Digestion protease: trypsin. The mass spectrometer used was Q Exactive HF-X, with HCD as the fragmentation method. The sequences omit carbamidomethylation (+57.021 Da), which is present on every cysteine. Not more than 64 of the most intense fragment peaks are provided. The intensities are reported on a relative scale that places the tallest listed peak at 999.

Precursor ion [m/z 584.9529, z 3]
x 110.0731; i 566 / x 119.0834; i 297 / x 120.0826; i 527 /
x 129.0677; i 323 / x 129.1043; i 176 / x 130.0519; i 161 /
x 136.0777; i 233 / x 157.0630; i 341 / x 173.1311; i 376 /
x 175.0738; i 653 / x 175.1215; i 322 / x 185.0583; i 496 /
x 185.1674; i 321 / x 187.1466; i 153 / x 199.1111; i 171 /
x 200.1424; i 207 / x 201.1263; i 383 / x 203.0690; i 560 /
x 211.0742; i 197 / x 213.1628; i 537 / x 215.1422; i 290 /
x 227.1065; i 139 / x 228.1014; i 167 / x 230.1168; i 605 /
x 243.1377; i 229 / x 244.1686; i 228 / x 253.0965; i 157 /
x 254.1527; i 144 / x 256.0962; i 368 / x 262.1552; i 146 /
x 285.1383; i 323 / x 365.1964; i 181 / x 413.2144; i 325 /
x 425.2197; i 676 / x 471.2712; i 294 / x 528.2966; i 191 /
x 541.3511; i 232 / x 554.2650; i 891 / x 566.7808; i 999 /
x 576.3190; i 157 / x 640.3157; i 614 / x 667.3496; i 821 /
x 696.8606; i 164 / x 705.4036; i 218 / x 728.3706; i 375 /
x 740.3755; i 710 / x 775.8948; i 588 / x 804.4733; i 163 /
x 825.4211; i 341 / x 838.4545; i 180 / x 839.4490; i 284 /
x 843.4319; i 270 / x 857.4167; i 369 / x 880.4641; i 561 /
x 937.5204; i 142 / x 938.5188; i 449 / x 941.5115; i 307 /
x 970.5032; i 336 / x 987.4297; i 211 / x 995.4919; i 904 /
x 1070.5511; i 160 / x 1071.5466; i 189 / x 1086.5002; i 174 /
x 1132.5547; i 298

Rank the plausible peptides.
N[Deamidated]SASIFHDGGVLEYSR
Match probability: 98%
Could also be: none close

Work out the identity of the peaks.
110.0731 H immonium | 120.0826 F immonium | 136.0777 Y immonium | 173.1311 int SI-28 | 175.0738 a2 | 175.1215 y1 | 185.0583 b2-18 | 185.1674 int VL-28 | 201.1263 int SI | 203.0690 b2 | 213.1628 int VL | 215.1422 int LE-28 | 243.1377 int LE | 253.0965 int HD | 256.0962 b3-18 | 262.1552 y2 | 285.1383 int FH | 425.2197 y3 | 554.2650 y4 | 566.7808 y10^2+ | 640.3157 y11^2+ | 667.3496 y5 | 696.8606 y12^2+ | 740.3755 y13^2+ | 775.8948 y14^2+ | 880.4641 y8 | 987.4297 b10 | 995.4919 y9 | 1086.5002 b11 | 1132.5547 y10

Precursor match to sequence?
The calculated m/z equals 584.9444; accordingly, the error equals +14.5 ppm.

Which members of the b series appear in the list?
b2, b10 and b11.

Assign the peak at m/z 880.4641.
The ion y8 gives the peak at m/z 880.4641; it corresponds to the last 8 residues (GGVLEYSR), charge 1+.

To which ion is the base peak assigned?
The signal at m/z 566.7808 corresponds to y10^2+, namely the last 10 residues (HDGGVLEYSR), charge 2+.